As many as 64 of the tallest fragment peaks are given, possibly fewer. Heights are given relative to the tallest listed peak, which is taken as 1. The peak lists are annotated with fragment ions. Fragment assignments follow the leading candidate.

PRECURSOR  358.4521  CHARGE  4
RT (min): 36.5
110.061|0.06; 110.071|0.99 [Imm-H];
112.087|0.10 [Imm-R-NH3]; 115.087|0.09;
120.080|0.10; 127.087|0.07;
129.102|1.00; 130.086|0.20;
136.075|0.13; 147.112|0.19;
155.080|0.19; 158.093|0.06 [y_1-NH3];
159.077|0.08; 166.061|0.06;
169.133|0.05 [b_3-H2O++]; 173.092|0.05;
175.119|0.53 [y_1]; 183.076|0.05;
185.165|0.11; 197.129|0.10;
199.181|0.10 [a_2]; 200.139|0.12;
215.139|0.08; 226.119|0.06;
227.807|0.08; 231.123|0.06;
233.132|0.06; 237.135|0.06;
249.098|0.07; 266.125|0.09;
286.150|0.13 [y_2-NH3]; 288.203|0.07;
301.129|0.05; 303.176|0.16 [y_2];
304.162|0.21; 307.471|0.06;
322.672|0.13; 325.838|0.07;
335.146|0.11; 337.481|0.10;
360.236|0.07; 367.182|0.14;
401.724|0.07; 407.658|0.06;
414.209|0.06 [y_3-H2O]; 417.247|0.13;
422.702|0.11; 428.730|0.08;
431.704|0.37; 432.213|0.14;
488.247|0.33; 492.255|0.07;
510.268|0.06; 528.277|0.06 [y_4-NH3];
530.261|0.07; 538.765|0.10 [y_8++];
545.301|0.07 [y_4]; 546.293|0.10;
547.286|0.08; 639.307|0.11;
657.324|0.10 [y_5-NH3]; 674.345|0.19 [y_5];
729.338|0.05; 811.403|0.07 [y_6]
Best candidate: LIKHQHELEQR 99%
Modifications: none
Molecular formula: C62H103N21O18
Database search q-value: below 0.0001
Organism: Mus musculus
Residues whose order the peaks leave open: L1-K3, H4-Q5, L8-E9

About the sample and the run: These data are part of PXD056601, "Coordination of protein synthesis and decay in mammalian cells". Sample source (organism): Mus musculus. Enzyme: trypsin. Acquired on Orbitrap Exploris 480 with HCD.